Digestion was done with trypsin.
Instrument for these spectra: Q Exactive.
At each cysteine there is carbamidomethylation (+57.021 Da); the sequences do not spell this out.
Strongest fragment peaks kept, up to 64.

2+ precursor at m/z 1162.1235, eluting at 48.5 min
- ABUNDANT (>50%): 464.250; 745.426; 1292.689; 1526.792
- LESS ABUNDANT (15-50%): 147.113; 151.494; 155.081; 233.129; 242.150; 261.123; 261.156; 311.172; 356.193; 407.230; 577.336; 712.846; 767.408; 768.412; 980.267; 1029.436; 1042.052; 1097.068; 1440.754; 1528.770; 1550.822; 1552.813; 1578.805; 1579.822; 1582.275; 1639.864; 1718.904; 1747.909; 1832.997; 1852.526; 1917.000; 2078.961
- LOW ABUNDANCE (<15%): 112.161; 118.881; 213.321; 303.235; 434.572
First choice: LQGGLSQLSFPLSVEPALGPYK + a sodium ion in place of a proton (+21.982 Da) (site open) 40%
Peak assignments: y1+ 147.113 | int(GP) 155.081 | int(PY-CO) 233.129 | b2+ 242.150 | int(PY) 261.123 | b4+ 356.193 | y3+ 407.230 | y4+ 464.250 | y5+ 577.336 | y7+ 745.426 | y21-NH3++ 1097.068 | y12+ 1292.689 | y14+ 1526.792 | a15+ 1550.822 | b15+ 1578.805 | b15+ 13C 1579.822 | y15+ 1639.864 | b19+ 1917.000